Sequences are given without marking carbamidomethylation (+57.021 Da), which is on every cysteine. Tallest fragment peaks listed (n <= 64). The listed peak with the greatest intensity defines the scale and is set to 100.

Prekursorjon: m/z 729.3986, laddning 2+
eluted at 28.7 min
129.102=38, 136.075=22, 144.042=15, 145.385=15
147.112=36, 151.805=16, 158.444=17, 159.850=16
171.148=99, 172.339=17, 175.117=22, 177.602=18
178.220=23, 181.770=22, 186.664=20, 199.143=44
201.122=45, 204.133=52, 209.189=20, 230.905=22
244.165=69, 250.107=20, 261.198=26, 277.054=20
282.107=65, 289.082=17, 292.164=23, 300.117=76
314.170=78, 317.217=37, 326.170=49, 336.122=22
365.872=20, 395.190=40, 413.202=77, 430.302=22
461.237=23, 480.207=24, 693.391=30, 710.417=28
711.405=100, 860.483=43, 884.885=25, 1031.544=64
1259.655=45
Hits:
  VVDIGNPDIYKPK, 99%
Modified residues: none; Calculated monoisotopic mass: 1456.7926 Da; Mass error: -6.8 ppm; From protein: Molecular chaperone HSP90 family-like protein (Fjoh_2572, A5FGS4); Protein's organism: Flavobacterium johnsoniae; Residues the ladder does not order: G5-N6, P7-K11
Fragment ions: 129.102 is y1-H2O | 136.075 is immonium Y | 147.112 is y1 | 171.148 is a2 | 199.143 is b2 | 244.165 is y2 | 314.170 is b3 | 326.170 is int PDI | 860.483 is y7 | 1031.544 is y9 | 1259.655 is y11

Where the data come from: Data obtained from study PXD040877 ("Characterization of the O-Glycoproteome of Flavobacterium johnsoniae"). Material from Flavobacterium johnsoniae UW101 was analysed. Recorded for this sample: strain: UW101; material: soluble fraction; extract: SDS-PAGE gel bands, trypsin digest. Enzymatic digestion was performed using trypsin. Instrument used: Orbitrap Fusion Lumos.